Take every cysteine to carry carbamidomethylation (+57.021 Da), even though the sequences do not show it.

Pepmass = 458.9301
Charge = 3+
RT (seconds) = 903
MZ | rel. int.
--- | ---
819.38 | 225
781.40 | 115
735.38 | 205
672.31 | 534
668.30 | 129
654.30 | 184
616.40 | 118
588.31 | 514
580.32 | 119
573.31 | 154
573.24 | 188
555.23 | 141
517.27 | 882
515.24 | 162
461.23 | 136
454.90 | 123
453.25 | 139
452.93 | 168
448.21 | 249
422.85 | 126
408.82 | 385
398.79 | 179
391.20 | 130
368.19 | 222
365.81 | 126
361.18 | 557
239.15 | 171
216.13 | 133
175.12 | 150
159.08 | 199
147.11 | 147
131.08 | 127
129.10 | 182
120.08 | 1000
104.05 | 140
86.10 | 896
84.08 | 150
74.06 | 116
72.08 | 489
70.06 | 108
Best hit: SKSDPIMLLKDK
How sure: 0.90
Modified residues: none | Precursor error: +7.0 ppm | Backbone bonds with an ion: 4 of 11 | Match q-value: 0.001 | Species: Equus caballus | Residues whose order the peaks leave open: S1-K2, S3-P5, I6-M7, L8-D11
Identified fragments: immonium P (70.06) | y(1) 2+ (74.06) | immonium K-NH3 (84.08) | immonium L/I (86.10) | immonium M (104.05) | y(1)-H2O (129.10) | y(1) (147.11) | b(2) (216.13) | prec-H2O 3+ (452.93) | prec-NH3 3+ (453.25) | b(5) (515.24) | y(10) 2+ (580.32) | y(5) (616.40)

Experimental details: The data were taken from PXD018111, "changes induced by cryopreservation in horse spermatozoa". The sample was obtained from Equus caballus. Recorded for this sample: material: spermatozoa; method: UHPLC-Q-TOF MS/MS, positive mode. Protease for the digest: trypsin. Spectra were acquired by CID fragmentation.